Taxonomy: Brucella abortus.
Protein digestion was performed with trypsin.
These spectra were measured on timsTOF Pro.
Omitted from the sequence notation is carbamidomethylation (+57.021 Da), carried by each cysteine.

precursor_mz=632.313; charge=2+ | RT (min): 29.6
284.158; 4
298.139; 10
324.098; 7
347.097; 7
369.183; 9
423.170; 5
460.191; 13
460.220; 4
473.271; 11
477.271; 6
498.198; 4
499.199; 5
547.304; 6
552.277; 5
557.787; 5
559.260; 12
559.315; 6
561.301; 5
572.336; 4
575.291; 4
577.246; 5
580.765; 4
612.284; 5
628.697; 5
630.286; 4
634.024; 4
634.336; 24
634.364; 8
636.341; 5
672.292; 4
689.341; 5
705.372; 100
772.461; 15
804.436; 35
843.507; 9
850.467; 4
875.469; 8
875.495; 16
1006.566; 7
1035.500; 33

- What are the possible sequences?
  - LDCAVASAGLMR (very strong)

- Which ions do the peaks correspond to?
  460.191 b4; 547.304 y5; 559.260 b5; 612.284 b6-H2O; 630.286 b6; 634.336 y6; 705.372 y7; 804.436 y8; 875.469 y9; 1035.500 y10